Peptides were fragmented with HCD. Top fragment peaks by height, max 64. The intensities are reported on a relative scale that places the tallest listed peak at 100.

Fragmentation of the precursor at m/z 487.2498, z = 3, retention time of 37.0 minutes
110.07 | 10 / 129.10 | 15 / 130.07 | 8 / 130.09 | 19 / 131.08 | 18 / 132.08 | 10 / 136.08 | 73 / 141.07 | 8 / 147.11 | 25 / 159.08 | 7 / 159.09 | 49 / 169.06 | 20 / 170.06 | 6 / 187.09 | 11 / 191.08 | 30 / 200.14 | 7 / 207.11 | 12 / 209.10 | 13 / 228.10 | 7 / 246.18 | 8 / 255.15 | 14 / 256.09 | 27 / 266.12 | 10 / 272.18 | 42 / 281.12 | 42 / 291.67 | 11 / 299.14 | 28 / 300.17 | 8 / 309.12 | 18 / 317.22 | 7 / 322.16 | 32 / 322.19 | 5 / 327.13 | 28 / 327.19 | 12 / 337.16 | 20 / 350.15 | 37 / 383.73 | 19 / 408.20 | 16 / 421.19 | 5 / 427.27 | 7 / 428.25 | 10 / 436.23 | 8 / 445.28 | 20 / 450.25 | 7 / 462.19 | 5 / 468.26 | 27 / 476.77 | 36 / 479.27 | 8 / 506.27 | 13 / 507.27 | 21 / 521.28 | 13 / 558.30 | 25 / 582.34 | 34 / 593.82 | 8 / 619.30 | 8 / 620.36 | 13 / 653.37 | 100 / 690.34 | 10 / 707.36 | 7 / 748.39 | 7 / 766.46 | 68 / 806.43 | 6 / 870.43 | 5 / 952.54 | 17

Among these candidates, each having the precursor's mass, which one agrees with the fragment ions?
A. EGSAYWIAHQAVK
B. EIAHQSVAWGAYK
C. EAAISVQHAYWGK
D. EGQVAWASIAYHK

EGSAYWIAHQAVK, labeled A. Number of matched b and y ions: 14 for A, 1 for B, 1 for C and 1 for D.

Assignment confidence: almost certain, 99%
Annotated peaks: 110.07 (Imm-H), 129.10 (y1-H2O), 130.09 (y1-NH3), 136.08 (Imm-Y), 147.11 (y1), 159.08 (a2), 159.09 (Imm-W), 169.06 (b2-H2O), 209.10 (internal AH), 246.18 (y2), 256.09 (b3-H2O), 266.12 (internal HQ), 272.18 (internal WI-CO), 291.67 (y5²⁺), 300.17 (internal WI), 317.22 (y3), 322.16 (internal YW-CO), 322.19 (internal IAH), 327.13 (b4-H2O), 327.19 (y6²⁺), 337.16 (internal AHQ), 350.15 (internal YW), 383.73 (y7²⁺), 408.20 (internal AHQA), 421.19 (internal AYW), 427.27 (y4-H2O), 428.25 (y4-NH3), 445.28 (y4), 450.25 (internal IAHQ), 468.26 (y8-NH3²⁺), 476.77 (y8²⁺), 558.30 (y9²⁺), 582.34 (y5), 593.82 (y10²⁺), 653.37 (y6), 766.46 (y7), 952.54 (y8)